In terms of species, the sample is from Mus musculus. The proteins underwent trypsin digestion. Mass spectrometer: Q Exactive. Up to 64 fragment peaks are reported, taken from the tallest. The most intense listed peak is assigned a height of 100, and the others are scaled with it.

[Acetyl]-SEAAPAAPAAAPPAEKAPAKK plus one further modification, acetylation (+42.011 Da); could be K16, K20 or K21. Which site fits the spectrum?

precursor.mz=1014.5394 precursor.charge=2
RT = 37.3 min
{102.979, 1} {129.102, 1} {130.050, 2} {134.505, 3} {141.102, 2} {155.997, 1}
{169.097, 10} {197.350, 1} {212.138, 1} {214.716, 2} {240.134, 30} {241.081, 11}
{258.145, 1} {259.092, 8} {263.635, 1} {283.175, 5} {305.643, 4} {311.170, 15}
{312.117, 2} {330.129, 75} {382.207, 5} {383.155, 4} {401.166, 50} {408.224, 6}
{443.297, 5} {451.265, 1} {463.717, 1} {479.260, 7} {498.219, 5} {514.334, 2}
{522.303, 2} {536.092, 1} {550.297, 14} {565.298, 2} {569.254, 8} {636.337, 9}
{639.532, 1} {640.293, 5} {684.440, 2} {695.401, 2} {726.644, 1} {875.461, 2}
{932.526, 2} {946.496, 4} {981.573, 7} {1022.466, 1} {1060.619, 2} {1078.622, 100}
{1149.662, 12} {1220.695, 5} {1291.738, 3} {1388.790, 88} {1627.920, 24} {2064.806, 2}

K16 carries the modification: [Acetyl]-SEAAPAAPAAAPPAEK[Acetyl]APAKK. The evidence from y_4 at 443.297 and y_5 at 514.334 fits K16 and not K20. Placement on K16 fits y_4 at 443.297 and y_5 at 514.334; placement on K21 does not.

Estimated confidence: very strong
Peak identities: 443.297 = y_4; 514.334 = y_5; 684.440 = y_6; 981.573 = y_9; 1078.622 = y_10; 1149.662 = y_11; 1220.695 = y_12; 1291.738 = y_13; 1388.790 = y_14; 1627.920 = y_17; 130.050 = b_1; 259.092 = b_2; 330.129 = b_3; 401.166 = b_4; 498.219 = b_5; 569.254 = b_6; 640.293 = b_7; 129.102 = y_1-18; 1060.619 = y_10-18; 241.081 = b_2-18; 312.117 = b_3-18; 383.155 = b_4-18; 141.102 = internal AP-28; 169.097 = internal AP; 240.134 = internal AAP; 311.170 = internal AAPA; 408.224 = internal PAAPA; 479.260 = internal PAAPAA; 565.298 = internal PPAEK[Acetyl]; 636.337 = internal PPAEK[Acetyl]A